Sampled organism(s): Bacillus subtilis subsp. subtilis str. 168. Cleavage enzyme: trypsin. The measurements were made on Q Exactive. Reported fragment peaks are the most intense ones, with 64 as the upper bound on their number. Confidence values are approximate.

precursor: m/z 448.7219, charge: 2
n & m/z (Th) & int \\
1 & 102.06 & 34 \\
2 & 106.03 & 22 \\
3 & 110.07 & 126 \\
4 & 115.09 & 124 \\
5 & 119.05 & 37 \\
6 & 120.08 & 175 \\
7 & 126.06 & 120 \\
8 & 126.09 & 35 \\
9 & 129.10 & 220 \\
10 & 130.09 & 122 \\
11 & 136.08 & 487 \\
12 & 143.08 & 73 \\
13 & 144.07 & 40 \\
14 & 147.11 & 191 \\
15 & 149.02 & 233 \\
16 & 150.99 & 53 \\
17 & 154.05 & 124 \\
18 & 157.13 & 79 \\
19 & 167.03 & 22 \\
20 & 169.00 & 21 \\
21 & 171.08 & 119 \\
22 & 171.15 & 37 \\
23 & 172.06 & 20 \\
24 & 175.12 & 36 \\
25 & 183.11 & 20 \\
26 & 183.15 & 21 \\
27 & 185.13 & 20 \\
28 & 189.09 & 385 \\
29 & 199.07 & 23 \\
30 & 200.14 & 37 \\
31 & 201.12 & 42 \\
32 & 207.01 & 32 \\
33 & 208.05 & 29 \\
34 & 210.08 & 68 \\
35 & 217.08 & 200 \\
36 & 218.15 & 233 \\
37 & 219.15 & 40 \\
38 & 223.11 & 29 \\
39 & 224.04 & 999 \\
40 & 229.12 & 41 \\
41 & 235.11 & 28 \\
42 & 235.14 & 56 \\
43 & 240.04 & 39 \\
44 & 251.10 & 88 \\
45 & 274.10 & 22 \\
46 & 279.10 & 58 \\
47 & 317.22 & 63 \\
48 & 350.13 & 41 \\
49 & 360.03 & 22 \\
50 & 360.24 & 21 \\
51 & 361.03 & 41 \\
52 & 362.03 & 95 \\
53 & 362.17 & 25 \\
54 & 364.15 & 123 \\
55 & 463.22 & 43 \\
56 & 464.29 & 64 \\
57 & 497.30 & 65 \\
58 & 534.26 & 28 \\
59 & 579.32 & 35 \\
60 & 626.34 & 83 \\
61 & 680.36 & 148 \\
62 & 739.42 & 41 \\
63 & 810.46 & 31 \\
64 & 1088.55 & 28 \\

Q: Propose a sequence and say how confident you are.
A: SETDFVAK (confident, 99%)

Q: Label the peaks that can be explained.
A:
* 102.06 = immonium E
* 120.08 = immonium F
* 129.10 = y1-H2O
* 130.09 = y1-NH3
* 147.11 = y1
* 189.09 = a2
* 199.07 = b2-H2O
* 200.14 = y2-H2O
* 201.12 = y2-NH3
* 217.08 = b2
* 218.15 = y2
* 317.22 = y3
* 362.17 = internal DFV
* 364.15 = internal TDF
* 463.22 = internal TDFV
* 464.29 = y4
* 579.32 = y5
* 680.36 = y6

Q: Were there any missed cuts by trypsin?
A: The peptide contains none.